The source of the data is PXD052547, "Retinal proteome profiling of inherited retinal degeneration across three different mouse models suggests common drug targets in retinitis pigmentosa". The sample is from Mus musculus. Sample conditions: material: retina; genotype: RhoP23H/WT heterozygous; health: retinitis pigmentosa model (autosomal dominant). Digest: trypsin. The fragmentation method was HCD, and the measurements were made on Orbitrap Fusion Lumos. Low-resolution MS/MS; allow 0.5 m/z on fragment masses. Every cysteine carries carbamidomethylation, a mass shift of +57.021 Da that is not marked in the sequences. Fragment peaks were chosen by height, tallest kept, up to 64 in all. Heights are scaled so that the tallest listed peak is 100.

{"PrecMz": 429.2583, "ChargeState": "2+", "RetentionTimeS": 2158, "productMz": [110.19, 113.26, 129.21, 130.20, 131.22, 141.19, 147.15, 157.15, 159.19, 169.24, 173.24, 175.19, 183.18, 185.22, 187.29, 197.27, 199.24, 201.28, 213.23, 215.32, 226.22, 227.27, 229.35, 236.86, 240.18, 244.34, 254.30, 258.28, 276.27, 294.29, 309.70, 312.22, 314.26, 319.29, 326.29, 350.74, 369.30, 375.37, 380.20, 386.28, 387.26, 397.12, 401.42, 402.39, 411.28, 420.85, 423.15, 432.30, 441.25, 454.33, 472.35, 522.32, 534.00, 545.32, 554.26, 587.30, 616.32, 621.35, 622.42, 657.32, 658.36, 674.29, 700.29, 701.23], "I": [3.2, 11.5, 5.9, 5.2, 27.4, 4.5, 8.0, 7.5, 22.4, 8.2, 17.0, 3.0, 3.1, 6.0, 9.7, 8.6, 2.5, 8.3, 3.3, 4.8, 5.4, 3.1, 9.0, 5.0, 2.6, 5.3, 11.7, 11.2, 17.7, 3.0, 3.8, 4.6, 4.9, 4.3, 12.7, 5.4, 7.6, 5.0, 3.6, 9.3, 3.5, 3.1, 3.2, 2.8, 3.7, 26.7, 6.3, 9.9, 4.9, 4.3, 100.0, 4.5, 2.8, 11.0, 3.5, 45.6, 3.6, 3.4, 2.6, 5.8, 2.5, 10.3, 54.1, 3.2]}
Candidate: VGTTLAAPK
ID confidence: favoured, 70%
Close rivals: KEKPVEK (outside chance, 5%)
The evidence is split between these peptides.
Fragment ions (top candidate): 147.15 (y1); 157.15 (b2); 226.22 (y2-H2O); 240.18 (b3-H2O); 244.34 (y2); 258.28 (b3); 369.30 (y4-NH3); 386.28 (y4); 387.26 (y4 13C); 454.33 (b5-H2O); 472.35 (b5)